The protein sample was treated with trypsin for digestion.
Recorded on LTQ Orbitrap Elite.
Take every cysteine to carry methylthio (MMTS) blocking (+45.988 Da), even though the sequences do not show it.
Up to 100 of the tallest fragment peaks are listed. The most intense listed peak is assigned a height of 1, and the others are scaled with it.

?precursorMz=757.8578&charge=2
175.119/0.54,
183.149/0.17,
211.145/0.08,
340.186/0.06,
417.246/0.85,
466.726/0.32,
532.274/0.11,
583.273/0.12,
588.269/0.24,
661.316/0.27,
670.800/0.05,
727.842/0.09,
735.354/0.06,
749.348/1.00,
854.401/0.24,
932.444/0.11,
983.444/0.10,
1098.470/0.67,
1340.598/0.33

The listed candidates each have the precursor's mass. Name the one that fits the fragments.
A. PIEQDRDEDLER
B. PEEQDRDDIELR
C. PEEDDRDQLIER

PIEQDRDEDLER (A). For the b and y ions, the match counts are 15 for A, 5 for B and 5 for C.

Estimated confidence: 99%
Peak identities: y1 175.119 | y3 417.246 | y4 532.274 | y5 661.316 | y7 932.444 | y7++ 466.726 | y9++ 588.269 | b2 211.145 | b3 340.186 | b5 583.273 | b7 854.401 | b8 983.444 | b9 1098.470 | b11 1340.598 | b11++ 670.800 | a2 183.149 | p-NH3++ 749.348